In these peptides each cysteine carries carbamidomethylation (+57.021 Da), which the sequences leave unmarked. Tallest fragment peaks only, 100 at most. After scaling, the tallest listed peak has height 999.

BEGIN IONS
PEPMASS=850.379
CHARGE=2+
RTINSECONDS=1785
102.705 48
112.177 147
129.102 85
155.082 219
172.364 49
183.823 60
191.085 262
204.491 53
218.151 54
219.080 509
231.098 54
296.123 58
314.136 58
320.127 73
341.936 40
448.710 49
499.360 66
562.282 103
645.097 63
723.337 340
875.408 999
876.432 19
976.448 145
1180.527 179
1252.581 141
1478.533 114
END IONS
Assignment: M(ox)ATEAGFTPSEGSEAAK - 90%
Formula: C70H110N18O29S | Theoretical neutral mass: 1698.7407 Da | Matched intensity: 70% | Protein: Flagellar filament outer layer protein (flaA, S6A3W7) | Residues: 332-348 | Observed mass: 1698.743 Da | Order not shown by the fragments: M1-A2, E4-A5, G6-F7, P9-E11, G12-A15, A16-K17
Marked peaks: 875.408 -> y9, 219.080 -> b2, 191.085 -> a2, 155.082 -> b2-CH4SO, 1180.527 -> y12, 976.448 -> y10, 562.282 -> y6, 129.102 -> y1-H2O, 320.127 -> b3, 296.123 -> internal-PSE-H2O, 314.136 -> internal-PSE, 218.151 -> y2, 231.098 -> internal-TE

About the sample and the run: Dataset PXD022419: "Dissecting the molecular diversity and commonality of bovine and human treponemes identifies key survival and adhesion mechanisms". The protease used was trypsin. Source instrument: Q Exactive.